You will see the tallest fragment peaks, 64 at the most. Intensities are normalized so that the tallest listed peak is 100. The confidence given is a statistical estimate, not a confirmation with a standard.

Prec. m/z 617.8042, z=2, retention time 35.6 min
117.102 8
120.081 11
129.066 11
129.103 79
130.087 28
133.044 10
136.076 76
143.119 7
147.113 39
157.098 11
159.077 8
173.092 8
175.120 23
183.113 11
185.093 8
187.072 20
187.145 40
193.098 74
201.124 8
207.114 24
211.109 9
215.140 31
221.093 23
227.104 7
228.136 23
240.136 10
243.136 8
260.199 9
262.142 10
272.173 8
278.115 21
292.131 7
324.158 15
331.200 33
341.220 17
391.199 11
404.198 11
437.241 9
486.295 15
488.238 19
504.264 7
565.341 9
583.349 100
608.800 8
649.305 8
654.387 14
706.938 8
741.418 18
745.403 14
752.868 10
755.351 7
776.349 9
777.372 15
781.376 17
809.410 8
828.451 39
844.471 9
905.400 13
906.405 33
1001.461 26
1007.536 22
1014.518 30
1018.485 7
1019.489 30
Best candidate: GYGESSAPPEIK
Posterior probability: 99%
Monoisotopic mass: 1233.5877 Da
Error: +4.9 ppm
Explained intensity: 48%
Bond coverage: 9 of 11
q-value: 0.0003
Protein: Bifunctional epoxide hydrolase 2 (EPHX2, A0A6J2DG38)
Residues: 294-305
Species: Zalophus californianus
Measured neutral mass: 1233.594 Da
Fragment assignments: 129.103 [y1-H2O], 130.087 [y1-NH3], 136.076 [imm Y], 147.113 [y1], 193.098 [a2], 221.093 [b2], 260.199 [y2], 278.115 [b3], 324.158 [int(PPE)], 437.241 [int(PPEI)], 486.295 [y4], 565.341 [y5-H2O], 583.349 [y5], 608.800 [precursor-H2O 2+], 654.387 [y6], 741.418 [y7], 828.451 [y8], 1014.518 [y10]

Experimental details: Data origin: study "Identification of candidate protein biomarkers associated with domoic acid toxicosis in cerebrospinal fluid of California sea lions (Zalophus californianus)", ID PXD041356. The sample originates from Zalophus californianus. The sample: material: cerebrospinal fluid; setting: stranded animals in rehabilitation, collected post-mortem. The digestion used trypsin. Acquisition instrument: Orbitrap Fusion Lumos.